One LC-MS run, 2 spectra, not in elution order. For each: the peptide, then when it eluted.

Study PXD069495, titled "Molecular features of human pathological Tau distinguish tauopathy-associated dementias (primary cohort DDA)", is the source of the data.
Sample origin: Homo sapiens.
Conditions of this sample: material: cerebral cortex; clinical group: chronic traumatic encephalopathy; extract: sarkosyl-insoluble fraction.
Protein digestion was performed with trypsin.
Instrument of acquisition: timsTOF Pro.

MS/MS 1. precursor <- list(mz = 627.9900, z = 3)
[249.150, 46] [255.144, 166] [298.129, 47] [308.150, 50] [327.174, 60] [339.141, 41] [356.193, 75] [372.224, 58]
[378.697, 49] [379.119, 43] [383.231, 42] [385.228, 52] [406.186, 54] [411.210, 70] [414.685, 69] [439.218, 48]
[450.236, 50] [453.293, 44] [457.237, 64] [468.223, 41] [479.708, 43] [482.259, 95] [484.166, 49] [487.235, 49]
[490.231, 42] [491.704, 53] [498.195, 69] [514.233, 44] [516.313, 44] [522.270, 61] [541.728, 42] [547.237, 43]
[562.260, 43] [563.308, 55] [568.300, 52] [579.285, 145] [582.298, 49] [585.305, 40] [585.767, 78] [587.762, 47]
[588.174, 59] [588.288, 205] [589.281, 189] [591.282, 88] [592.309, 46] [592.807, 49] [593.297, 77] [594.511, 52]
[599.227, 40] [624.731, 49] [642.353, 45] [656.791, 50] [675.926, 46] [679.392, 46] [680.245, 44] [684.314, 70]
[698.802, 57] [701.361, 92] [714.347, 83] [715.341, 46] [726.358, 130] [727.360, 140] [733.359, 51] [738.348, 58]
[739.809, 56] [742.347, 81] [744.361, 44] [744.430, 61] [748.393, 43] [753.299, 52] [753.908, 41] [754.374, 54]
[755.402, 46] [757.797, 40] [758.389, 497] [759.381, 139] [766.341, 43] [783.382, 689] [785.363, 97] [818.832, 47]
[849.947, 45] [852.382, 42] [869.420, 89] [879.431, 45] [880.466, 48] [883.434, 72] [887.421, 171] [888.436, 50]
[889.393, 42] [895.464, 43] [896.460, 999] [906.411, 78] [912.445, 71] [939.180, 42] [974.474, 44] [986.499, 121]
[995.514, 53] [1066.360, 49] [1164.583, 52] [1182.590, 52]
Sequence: VIHDNFGIVEGLMTTVH, 99%
Peak labels:
m/z 255.144: y2+
m/z 356.193: y3+
m/z 457.237: y4+
m/z 562.260: b5-NH3+
m/z 579.285: b5+
m/z 582.298: b11-H2O++
m/z 588.288: y5+
m/z 701.361: y6+
m/z 726.358: b6+
m/z 758.389: y7+
m/z 766.341: b7-NH3+
m/z 783.382: b7+
m/z 869.420: y8-H2O+
m/z 879.431: b8-NH3+
m/z 883.434: y16-NH3++
m/z 887.421: y8+
m/z 896.460: b8+
m/z 986.499: y9+
m/z 995.514: b9+
m/z 1164.583: b11-NH3+
Elution time: 84.7 minutes

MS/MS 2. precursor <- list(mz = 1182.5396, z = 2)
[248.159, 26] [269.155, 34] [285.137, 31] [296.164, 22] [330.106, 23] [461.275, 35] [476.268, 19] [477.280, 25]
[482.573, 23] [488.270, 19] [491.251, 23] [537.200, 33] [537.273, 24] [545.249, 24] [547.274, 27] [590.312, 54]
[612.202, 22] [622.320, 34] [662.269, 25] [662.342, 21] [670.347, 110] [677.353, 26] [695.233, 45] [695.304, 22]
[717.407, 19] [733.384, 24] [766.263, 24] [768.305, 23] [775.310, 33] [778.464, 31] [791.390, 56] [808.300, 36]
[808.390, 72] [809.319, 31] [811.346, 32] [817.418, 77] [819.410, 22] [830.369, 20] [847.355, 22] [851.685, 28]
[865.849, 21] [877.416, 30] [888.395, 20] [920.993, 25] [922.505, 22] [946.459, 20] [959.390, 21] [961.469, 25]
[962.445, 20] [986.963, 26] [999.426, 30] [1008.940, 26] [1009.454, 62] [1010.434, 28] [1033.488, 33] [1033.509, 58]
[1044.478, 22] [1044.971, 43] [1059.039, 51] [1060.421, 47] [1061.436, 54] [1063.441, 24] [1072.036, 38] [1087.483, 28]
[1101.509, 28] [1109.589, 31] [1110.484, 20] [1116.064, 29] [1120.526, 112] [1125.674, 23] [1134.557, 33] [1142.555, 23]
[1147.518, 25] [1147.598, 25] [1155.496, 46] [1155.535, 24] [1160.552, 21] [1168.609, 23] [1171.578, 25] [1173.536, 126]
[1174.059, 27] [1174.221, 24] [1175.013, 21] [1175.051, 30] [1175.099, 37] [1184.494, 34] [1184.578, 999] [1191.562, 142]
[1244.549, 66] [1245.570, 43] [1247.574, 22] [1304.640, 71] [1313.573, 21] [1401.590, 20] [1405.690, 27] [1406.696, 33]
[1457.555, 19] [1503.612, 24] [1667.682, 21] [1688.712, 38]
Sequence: YLALESMC[+47.9847]TLASSEFSHEAVK, 90%
Peak labels:
m/z 461.275: b4+
m/z 590.312: b5+
m/z 670.347: y6+
m/z 677.353: b6+
m/z 808.390: b7+
m/z 817.418: y7+
m/z 946.459: y8+
m/z 959.390: b8+
m/z 1008.940: y18++
m/z 1033.488: y9+
m/z 1044.478: y19++
m/z 1044.971: y19++ M+1
m/z 1060.421: b9+
m/z 1120.526: y10+
m/z 1155.496: b10-H2O+
m/z 1173.536: b10+
m/z 1191.562: y11+
m/z 1244.549: b11+
m/z 1304.640: y12+
m/z 1313.573: b12-H2O+
m/z 1405.690: y13+
m/z 1406.696: y13+ M+1
Elution time: 80.8 minutes